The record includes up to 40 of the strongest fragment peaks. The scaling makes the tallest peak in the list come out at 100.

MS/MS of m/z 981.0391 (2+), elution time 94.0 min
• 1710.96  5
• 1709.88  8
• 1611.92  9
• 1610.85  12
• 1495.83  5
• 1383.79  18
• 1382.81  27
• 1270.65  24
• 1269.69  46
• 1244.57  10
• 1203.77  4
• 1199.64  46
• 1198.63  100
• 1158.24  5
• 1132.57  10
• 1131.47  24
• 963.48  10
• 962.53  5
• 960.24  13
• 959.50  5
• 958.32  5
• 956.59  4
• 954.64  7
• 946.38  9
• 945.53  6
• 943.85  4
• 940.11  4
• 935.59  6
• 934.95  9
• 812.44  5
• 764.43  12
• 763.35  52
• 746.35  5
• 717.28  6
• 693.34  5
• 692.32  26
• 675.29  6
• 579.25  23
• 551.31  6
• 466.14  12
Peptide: [+57.0215]-GHVDILAPTVQELAALEK
How sure: 0.35
Other possibilities: GH[+57.0215]VDILAPTVQELAALEK (0.05)
Same sequence; the site is what is uncertain.
Peak identities (first sequence): 466.14 -> b4, 579.25 -> b5, 675.29 -> b6-NH3, 692.32 -> b6, 693.34 -> b6 isotope, 746.35 -> b7-NH3, 763.35 -> b7, 764.43 -> b7 isotope, 1198.63 -> y11, 1199.64 -> y11 isotope, 1269.69 -> y12, 1270.65 -> y12 isotope, 1382.81 -> y13, 1383.79 -> y13 isotope, 1495.83 -> y14, 1610.85 -> y15, 1611.92 -> y15 isotope, 1709.88 -> y16, 1710.96 -> y16 isotope

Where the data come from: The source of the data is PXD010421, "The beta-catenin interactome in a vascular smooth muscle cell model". The sample originates from Rattus norvegicus. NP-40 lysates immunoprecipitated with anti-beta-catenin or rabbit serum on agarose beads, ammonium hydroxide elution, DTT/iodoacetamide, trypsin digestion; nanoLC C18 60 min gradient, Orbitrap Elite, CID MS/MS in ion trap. Sample details: strain: A10 (ATCC CRL-1476); material: aortic vascular smooth muscle cells; medium: high glucose DMEM with 10% fetal bovine serum; treatment: rabbit serum control pull-down; extract: immunoprecipitate eluate. Protease used: trypsin. These are CID spectra acquired on LTQ Orbitrap Elite. Expect fragment mass errors of up to 0.5 m/z.